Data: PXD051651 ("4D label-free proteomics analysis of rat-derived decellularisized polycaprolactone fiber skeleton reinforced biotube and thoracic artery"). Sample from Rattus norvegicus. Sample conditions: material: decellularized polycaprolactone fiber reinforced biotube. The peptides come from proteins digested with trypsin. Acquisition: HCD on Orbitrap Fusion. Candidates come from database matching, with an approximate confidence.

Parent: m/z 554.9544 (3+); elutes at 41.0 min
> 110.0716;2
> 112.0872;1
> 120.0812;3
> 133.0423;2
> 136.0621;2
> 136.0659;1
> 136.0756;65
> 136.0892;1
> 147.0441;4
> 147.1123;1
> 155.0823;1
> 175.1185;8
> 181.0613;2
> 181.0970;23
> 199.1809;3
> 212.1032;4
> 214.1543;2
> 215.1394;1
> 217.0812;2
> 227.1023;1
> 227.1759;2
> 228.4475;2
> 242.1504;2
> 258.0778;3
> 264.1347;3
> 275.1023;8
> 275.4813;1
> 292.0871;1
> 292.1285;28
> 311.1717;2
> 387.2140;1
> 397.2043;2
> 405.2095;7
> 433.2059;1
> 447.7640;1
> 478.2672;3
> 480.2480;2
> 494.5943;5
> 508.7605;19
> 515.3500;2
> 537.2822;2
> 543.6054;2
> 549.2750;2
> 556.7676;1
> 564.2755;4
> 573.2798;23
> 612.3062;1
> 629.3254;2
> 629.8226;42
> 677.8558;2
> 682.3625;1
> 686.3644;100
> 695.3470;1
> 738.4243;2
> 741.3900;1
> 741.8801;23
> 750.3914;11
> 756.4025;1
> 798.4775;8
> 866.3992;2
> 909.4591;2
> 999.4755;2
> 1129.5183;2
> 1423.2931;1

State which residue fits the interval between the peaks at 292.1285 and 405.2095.
The difference is 113.0810, which corresponds to leucine or isoleucine (L/I), residue mass 113.0841.

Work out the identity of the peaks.
112.0872 (R-NH3 immonium), 136.0756 (Y immonium), 175.1185 (y1), 199.1809 (internal-LL-CO), 214.1543 (internal-QL-CO), 227.1759 (internal-LL), 242.1504 (internal-QL), 264.1347 (a2), 275.1023 (b2-NH3), 292.1285 (b2), 387.2140 (y6^2+), 405.2095 (b3), 480.2480 (y8^2+), 508.7605 (y9^2+), 549.2750 (prec-NH3^3+), 564.2755 (y10-H2O^2+), 573.2798 (y10^2+), 629.3254 (b5-H2O), 629.8226 (y11^2+), 677.8558 (y12-NH3^2+), 686.3644 (y12^2+), 741.3900 (y13-H2O^2+), 741.8801 (y13-NH3^2+), 750.3914 (y13^2+), 756.4025 (y6-NH3), 999.4755 (y9-NH3)

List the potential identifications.
YQLLEGGEEEALRR
How sure: firm, 99%

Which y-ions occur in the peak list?
y1, y6, y8, y9, y10, y11, y12 and y13.

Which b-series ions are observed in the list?
b2 and b3.

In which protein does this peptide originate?
Unconventional myosin-Ic (Myo1c, Q63355), residues 222 to 235.

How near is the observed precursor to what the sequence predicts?
m/z (calc) = 554.9530; error = +2.4 ppm.